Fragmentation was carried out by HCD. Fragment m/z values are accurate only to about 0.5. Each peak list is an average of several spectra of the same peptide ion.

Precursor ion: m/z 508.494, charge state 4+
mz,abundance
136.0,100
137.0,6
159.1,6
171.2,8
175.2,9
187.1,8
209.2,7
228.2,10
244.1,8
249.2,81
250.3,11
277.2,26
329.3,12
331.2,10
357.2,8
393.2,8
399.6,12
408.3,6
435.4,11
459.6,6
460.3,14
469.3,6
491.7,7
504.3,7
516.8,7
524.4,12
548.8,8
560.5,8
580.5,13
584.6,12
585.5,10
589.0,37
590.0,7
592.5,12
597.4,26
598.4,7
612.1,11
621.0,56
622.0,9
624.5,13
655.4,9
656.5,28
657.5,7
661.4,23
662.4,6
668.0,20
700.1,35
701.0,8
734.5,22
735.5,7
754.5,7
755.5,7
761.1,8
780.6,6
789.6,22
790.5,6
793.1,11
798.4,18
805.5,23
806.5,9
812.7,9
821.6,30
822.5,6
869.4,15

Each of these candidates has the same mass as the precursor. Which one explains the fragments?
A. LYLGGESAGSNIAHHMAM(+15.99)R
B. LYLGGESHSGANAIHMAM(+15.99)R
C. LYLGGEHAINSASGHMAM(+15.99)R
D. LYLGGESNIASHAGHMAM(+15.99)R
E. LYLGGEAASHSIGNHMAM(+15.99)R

A, sequence LYLGGESAGSNIAHHMAM(+15.99)R. How many b and y ions match? 21 for A, 13 for B, 14 for C, 17 for D and 13 for E.

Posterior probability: 0.90
Alternative assignments: LYLGGESAGSNIAHHM(+15.99)AMR (prob. 0.05)
Fragment ions for the first candidate: imm Y 136.0, y1 175.2, a2 249.2, b2 277.2, y5++ 331.2, y3 393.2, y7++ 435.4, b5 504.3, y4 524.4, y9++ 548.8, y10++ 592.5, y11++ 621.0, y12++ 656.5, y5 661.4, y5 isotope 662.4, y13++ 700.1, b15++ 754.5, y14-H2O++ 755.5, y15++ 793.1, y6 798.4, y16++ 821.6, y7 869.4